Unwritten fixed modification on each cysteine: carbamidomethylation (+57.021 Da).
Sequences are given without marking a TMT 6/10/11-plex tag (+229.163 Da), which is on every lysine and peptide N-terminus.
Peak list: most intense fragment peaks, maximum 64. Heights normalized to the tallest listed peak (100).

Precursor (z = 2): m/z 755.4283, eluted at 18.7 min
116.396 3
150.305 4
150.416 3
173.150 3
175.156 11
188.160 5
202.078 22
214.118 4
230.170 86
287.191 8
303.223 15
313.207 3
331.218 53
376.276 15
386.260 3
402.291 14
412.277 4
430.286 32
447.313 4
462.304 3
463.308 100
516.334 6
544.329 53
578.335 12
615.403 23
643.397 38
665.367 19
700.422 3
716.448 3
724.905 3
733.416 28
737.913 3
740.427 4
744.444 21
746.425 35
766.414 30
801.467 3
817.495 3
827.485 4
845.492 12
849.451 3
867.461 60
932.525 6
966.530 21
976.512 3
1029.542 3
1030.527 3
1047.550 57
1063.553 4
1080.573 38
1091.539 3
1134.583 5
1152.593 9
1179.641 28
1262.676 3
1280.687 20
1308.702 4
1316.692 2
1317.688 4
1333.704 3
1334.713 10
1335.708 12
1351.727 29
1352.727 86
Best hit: TVNVTTSDSK
ID confidence: near certain
Error: -2.1 ppm
Bonds covered: 9 of 9
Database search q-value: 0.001
Precursor neutral mass: 1508.842 Da
Peak labels:
116.396 3 unassigned
150.305 4 unassigned
150.416 3 unassigned
173.150 3 unassigned
175.156 11 unassigned
188.160 5 unassigned
202.078 22 unassigned
214.118 4 VN internal
230.170 86 whole tag
287.191 8 unassigned
303.223 15 a1
313.207 3 unassigned
331.218 53 b1
376.276 15 y1
386.260 3 unassigned
402.291 14 a2
412.277 4 b2-H2O
430.286 32 b2
447.313 4 unassigned
462.304 3 unassigned
463.308 100 y2
516.334 6 a3
544.329 53 b3
578.335 12 y3
615.403 23 a4
643.397 38 b4
665.367 19 y4
700.422 3 unassigned
716.448 3 a5
724.905 3 unassigned
733.416 28 unassigned
737.913 3 unassigned
740.427 4 unassigned
744.444 21 b5
746.425 35 parent-H2O^2
766.414 30 y5
801.467 3 unassigned
817.495 3 a6
827.485 4 b6-H2O
845.492 12 b6
849.451 3 y6-H2O
867.461 60 y6
932.525 6 b7
966.530 21 y7
976.512 3 unassigned
1029.542 3 b8-H2O
1030.527 3 b8-NH3
1047.550 57 b8
1063.553 4 y8-NH3
1080.573 38 y8
1091.539 3 unassigned
1134.583 5 b9
1152.593 9 unassigned
1179.641 28 y9
1262.676 3 unassigned
1280.687 20 unassigned
1308.702 4 unassigned
1316.692 2 unassigned
1317.688 4 unassigned
1333.704 3 unassigned
1334.713 10 unassigned
1335.708 12 unassigned
1351.727 29 unassigned
1352.727 86 unassigned

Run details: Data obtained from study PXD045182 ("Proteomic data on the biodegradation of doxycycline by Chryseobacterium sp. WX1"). Sample: Chryseobacterium sp. P567. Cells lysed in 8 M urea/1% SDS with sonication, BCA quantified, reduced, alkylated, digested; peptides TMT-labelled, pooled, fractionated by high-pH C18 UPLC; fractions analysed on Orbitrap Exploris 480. Sample conditions: strain: WX1; material: cells; time: 24 h; medium: doxycycline degradation medium. Digestion enzyme: trypsin. The fragmentation method was HCD, and the measurements were made on Orbitrap Exploris 480.